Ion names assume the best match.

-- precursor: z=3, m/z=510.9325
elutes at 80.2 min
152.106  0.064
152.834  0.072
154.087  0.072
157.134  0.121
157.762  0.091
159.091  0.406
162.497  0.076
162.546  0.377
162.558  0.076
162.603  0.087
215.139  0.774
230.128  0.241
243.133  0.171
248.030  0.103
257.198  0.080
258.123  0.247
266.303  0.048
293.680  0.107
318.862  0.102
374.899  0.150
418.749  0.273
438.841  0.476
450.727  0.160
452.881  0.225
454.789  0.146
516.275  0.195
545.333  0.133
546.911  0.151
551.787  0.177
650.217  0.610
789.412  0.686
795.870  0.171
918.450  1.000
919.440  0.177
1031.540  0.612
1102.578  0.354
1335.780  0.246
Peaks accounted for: immonium W (159.09); a2 (215.14); internal WA-CO (230.13); b2 (243.13); internal WA (258.12); y7-H2O^2 (450.73); y8^2 (516.28); y4 (545.33); y9^2 (551.79); y6 (789.41); y7 (918.45); y8 (1031.54); y9 (1102.58)
Rank 1: LEWAIEEDELRK
Match confidence: confident, 99%
Elemental formula: C68H107N17O23; Precursor error: +2.0 ppm; Bond coverage: 6 of 11; Protein match: PH and SEC7 domain-containing protein 2-like isoform X1 (LOC113057694, A0A6P6LCF6); Location: 549-560; Stretches of unproven order: L1-E2, E7-D8, E9-K12

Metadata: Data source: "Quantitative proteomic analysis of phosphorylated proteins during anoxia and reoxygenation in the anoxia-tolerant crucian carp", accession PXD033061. In terms of species, the sample is from Carassius carassius. Sample details: material: brain; extract: phosphopeptides (TiO2 enrichment). Proteins were subjected to digestion with trypsin. The experiment used Q Exactive as its mass spectrometer.